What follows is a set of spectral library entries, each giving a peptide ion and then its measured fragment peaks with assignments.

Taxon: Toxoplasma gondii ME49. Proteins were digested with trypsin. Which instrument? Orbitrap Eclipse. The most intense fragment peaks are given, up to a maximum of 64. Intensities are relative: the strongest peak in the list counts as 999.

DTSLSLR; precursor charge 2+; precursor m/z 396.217
72.08: 240; 74.06: 76 (Imm-T);
82.08: 49; 84.04: 109;
84.08: 204; 86.10: 999 (Imm-L/I);
87.05: 61; 88.04: 99 (a1);
101.07: 65; 110.07: 326;
120.08: 386; 129.07: 49;
129.10: 174; 130.06: 51;
132.08: 45; 136.08: 232;
143.12: 213; 144.07: 182;
147.11: 91; 155.12: 62;
156.11: 65; 158.09: 91 (y1-NH3);
171.08: 50; 171.11: 67;
173.13: 150 (SL-CO internal); 175.12: 467 (y1);
181.50: 87; 185.16: 52;
189.09: 167 (a2); 199.07: 97 (b2-H2O);
201.12: 69 (SL internal); 212.10: 65;
217.08: 52 (b2); 217.14: 52;
219.15: 81; 223.11: 56;
249.16: 49; 254.15: 50;
258.14: 47; 271.18: 65 (y2-NH3);
283.14: 66; 288.20: 125 (y2);
347.19: 90; 358.21: 48 (y3-NH3);
375.24: 180 (y3); 389.25: 73;
413.22: 89; 445.17: 55;
458.27: 115; 488.32: 130 (y4);
522.27: 53; 528.25: 93;
529.25: 50; 546.29: 48;
547.30: 64; 557.34: 187 (y5-H2O);
575.35: 445 (y5); 678.34: 52
Posterior probability: 99%

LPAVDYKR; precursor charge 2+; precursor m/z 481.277
84.04: 46; 84.08: 135 (Imm-K-NH3);
86.10: 348 (Imm-L/I); 107.26: 33;
110.07: 999; 120.08: 91;
129.10: 156; 130.06: 179;
130.09: 57; 136.08: 145 (Imm-Y);
141.10: 165; 143.12: 40;
147.00: 33; 147.11: 84;
159.09: 95; 169.10: 172;
169.13: 241; 173.13: 230;
175.12: 361 (y1); 183.15: 97 (a2);
187.11: 80; 197.13: 97;
201.12: 111; 207.12: 51;
211.14: 87 (b2); 233.16: 60;
235.12: 220; 253.09: 76;
255.14: 44; 268.17: 44 (PAV internal);
269.11: 35; 272.17: 49;
282.18: 39 (b3); 298.15: 115;
316.18: 110; 326.17: 170;
340.69: 39 (y5(2+)); 343.21: 803;
346.68: 165; 350.14: 46;
371.24: 69; 376.21: 62 (y6(2+));
383.19: 59 (PAVD internal); 424.74: 829 (y7(2+));
458.24: 94; 463.23: 39;
466.28: 147 (y3); 573.30: 79;
581.30: 228 (y4); 595.29: 115;
603.30: 37; 660.33: 137;
680.37: 376 (y5); 692.35: 341;
701.39: 68; 706.33: 40;
714.33: 42; 732.35: 88;
747.49: 86; 750.36: 40;
751.41: 703 (y6); 761.38: 212;
793.39: 105; 848.46: 287 (y7)
Posterior probability: 99%

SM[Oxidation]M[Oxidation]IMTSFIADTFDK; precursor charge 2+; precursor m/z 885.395
120.08: 53 (Imm-F); 129.10: 39 (y1-H2O);
136.04: 46; 143.08: 31;
147.11: 41 (y1); 154.05: 130;
169.13: 35; 171.08: 80 (b2-CH4SO);
200.04: 46; 233.13: 177 (M[Oxidation]I-CO internal);
235.07: 482 (b2); 261.13: 72 (M[Oxidation]I internal);
262.14: 98 (y2); 289.16: 100;
290.12: 78; 300.10: 57;
318.11: 163 (b3-CH4SO); 318.15: 32 (TSF-H2O internal);
336.16: 37 (TSF internal); 344.16: 33;
364.10: 30 (b3-H2O); 382.11: 575 (b3);
392.17: 62 (M[Oxidation]IM internal); 403.20: 31;
408.16: 31 (M[Oxidation]M[Oxidation]I internal); 409.21: 110 (y3);
431.19: 45 (b4-CH4SO); 449.24: 34;
467.20: 243 (a4); 475.21: 32;
495.20: 265 (b4); 510.26: 291 (y4);
513.15: 31; 550.23: 64;
562.24: 36 (b5-CH4SO); 619.28: 37;
625.29: 216 (y5); 626.23: 49 (b5);
663.30: 40; 686.38: 40;
696.32: 396 (y6); 709.30: 30;
736.36: 34; 766.35: 31;
809.41: 195 (y7); 812.39: 50;
821.40: 107; 844.38: 47;
853.40: 181 (prec-CH4SO(2+)); 897.39: 33 (b8-CH4SO);
956.47: 262 (y8); 1043.51: 434 (y9);
1126.54: 48 (y10-H2O); 1144.55: 791 (y10);
1227.60: 45; 1257.59: 107 (y11-H2O);
1275.60: 999 (y11); 1291.61: 43;
1340.68: 32; 1370.65: 30;
1388.68: 368 (y12); 1398.69: 30;
1471.72: 173 (y13-CH4SO); 1535.71: 187 (y13)
Posterior probability: 99%

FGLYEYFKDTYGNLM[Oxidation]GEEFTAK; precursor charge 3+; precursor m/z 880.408
120.08: 423 (Imm-F); 129.10: 243 (y1-H2O);
136.08: 453 (Imm-Y); 147.11: 151 (y1);
175.12: 153; 205.10: 393 (b2);
218.15: 127 (y2); 260.11: 113;
288.20: 123; 293.11: 245 (YE internal);
318.18: 329 (b3); 319.20: 173 (y3);
466.27: 173 (y4); 530.33: 171;
595.31: 172 (y5); 629.41: 125;
632.28: 162; 763.36: 108 (y7-H2O);
770.44: 155; 773.35: 120 (b6);
781.37: 999 (y7); 793.39: 234;
828.40: 110 (y15-CH4SO(2+)); 847.47: 322;
860.40: 104 (y15(2+)); 864.41: 375 (y8-CH4SO);
892.45: 265; 928.41: 672 (y8);
929.43: 116; 933.93: 127 (y16(2+));
934.50: 680; 977.48: 115;
987.49: 142; 1015.47: 191 (y17(2+));
1039.52: 318; 1041.49: 231 (y9);
1047.59: 295; 1070.98: 120 (y18-H2O(2+));
1079.99: 145 (y18(2+)); 1100.59: 145;
1101.57: 106; 1126.56: 372;
1129.53: 115 (y19-CH4SO(2+)); 1148.55: 218;
1152.52: 104 (y19-H2O(2+)); 1161.52: 229 (y19(2+));
1163.55: 114 (b9); 1176.63: 169;
1212.56: 318 (y11); 1240.60: 510;
1246.59: 237 (y21(2+)); 1264.57: 138 (b10);
1281.54: 105; 1291.64: 127;
1323.62: 143; 1371.64: 219;
1375.61: 141 (y12); 1387.64: 218;
1484.69: 144 (b12); 1527.69: 110 (y14-CH4SO);
1538.73: 139; 1539.70: 129;
1541.72: 131; 1591.69: 121 (y14)
Posterior probability: 99%